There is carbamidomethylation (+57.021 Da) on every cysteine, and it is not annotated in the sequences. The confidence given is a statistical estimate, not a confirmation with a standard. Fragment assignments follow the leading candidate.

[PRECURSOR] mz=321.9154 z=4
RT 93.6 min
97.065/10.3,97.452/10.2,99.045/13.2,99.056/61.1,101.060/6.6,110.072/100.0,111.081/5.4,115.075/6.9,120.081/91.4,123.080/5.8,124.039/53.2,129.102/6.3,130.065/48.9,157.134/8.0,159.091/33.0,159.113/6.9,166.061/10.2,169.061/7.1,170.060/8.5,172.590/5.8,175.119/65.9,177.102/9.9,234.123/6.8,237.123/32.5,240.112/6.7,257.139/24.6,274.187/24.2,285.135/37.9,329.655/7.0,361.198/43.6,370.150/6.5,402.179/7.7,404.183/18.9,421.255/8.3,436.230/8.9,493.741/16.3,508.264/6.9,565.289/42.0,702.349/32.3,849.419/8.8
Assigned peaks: Imm-H = 110.072, Imm-F = 120.081, Imm-W = 159.091, b_2-NH3 = 169.061, y_2-NH3²⁺ = 172.590, y_1 = 175.119, HF-CO internal = 257.139, HF internal = 285.135, y_2 = 361.198, b_4 = 436.230, y_7²⁺ = 493.741, y_3 = 508.264, y_4 = 565.289, y_5 = 702.349, y_6 = 849.419
Sequence: NAIHFHGFWR
Estimated probability: 0.99
Alternatives: nothing close
Chemical formula: C62H81N19O12 | Precursor error: +1.0 ppm | Measured neutral mass: 1283.632 Da | Specificity: one end was not made by the enzyme | Order taken from the database: N1-I3

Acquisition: Proteolysis was carried out with trypsin. Source instrument: Q Exactive Plus.